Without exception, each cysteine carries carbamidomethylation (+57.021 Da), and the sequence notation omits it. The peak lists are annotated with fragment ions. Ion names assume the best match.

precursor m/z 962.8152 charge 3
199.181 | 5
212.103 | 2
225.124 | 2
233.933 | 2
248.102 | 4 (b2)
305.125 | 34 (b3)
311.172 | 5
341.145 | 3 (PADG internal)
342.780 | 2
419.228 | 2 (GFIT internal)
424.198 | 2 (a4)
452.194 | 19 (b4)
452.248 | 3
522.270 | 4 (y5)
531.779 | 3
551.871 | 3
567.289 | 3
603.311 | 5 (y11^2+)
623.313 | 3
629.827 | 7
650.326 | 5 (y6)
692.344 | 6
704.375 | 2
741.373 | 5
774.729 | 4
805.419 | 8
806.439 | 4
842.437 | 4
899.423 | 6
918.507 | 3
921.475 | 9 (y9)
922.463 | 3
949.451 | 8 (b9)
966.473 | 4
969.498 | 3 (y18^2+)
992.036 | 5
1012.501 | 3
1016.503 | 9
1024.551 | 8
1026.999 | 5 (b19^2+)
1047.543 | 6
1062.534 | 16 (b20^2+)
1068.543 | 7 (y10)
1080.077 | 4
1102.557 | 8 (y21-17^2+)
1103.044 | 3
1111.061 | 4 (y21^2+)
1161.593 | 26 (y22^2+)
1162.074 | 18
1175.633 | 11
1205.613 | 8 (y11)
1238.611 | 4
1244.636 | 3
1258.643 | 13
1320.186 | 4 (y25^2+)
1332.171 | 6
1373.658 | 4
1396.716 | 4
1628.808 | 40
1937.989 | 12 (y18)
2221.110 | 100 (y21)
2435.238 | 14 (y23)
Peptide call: (+43.01)-GFGFITPADGSKDVFVHFSAIQGNGFK (highly likely, 85%)
Mods: carbamylation on the N-terminus
Molecular formula: C134H192N34O38
Calculated mass: 2885.4137 Da
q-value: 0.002
Protein match: Cold shock-like protein CspC (cspC, P0A9Y9)
Location: 16-42
Taxon: Salmonella typhimurium
Residues the ladder does not order: G1-F2, P7-D9, G10-V16, G23-K27

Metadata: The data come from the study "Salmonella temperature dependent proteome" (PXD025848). Organism of origin: Salmonella enterica subsp. enterica serovar Typhimurium str. 14028S. Recorded for this sample: strain: 14028s (NCTC 12023); genotype: wild type; material: whole cell lysate; treatment: growth temperature 20 °C; medium: LB medium. Digestion enzyme: trypsin. Spectrometer: Q Exactive.